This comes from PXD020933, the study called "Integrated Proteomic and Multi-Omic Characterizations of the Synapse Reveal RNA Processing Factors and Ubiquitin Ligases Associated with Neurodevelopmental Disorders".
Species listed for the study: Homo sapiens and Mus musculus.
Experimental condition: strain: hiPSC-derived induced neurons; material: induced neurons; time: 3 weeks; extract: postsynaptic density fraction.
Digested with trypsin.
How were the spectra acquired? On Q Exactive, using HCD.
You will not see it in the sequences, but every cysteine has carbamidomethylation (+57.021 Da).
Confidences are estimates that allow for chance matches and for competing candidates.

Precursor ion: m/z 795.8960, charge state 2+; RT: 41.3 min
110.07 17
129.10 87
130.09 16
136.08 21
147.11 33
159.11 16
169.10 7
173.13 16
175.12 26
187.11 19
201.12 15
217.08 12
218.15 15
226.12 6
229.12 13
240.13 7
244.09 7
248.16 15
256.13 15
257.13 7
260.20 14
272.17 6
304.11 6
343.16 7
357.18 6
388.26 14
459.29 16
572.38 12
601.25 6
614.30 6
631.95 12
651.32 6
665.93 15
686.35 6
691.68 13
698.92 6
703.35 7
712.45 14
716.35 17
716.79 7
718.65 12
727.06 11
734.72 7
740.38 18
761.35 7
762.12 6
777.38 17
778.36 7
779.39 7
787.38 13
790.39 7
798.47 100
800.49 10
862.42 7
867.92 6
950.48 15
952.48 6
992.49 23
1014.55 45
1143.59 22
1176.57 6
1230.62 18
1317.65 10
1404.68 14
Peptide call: VSSSSESEPELAQLK
Conf.: 0.99
Chemical formula: C66H111N17O28 | Theoretical neutral mass: 1589.7784 Da | Explained intensity: 52% | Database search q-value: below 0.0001 | Protein: Ankyrin-2 (ANK2, Q01484) | Position in protein: 2660-2674 | Taxon: Homo sapiens | Order taken from the database: V1-S2, S7-E8, P9-E10
What each peak is:
110.07 17 unknown
129.10 87 y1-H2O
130.09 16 y1-NH3
136.08 21 unknown
147.11 33 y1
159.11 16 a2
169.10 7 b2-H2O
173.13 16 unknown
175.12 26 unknown
187.11 19 b2
201.12 15 unknown
217.08 12 internal-SE
218.15 15 unknown
226.12 6 unknown
229.12 13 unknown
240.13 7 unknown
244.09 7 unknown
248.16 15 unknown
256.13 15 b3-H2O
257.13 7 unknown
260.20 14 y2
272.17 6 unknown
304.11 6 internal-SSE
343.16 7 b4-H2O
357.18 6 unknown
388.26 14 y3
459.29 16 y4
572.38 12 y5
601.25 6 unknown
614.30 6 unknown
631.95 12 unknown
651.32 6 unknown
665.93 15 unknown
686.35 6 unknown
691.68 13 unknown
698.92 6 unknown
703.35 7 unknown
712.45 14 unknown
716.35 17 unknown
716.79 7 unknown
718.65 12 unknown
727.06 11 unknown
734.72 7 unknown
740.38 18 unknown
761.35 7 unknown
762.12 6 unknown
777.38 17 unknown
778.36 7 unknown
779.39 7 unknown
787.38 13 precursor-NH3++
790.39 7 unknown
798.47 100 y7
800.49 10 unknown
862.42 7 unknown
867.92 6 unknown
950.48 15 unknown
952.48 6 unknown
992.49 23 unknown
1014.55 45 y9
1143.59 22 y10
1176.57 6 unknown
1230.62 18 y11
1317.65 10 y12
1404.68 14 y13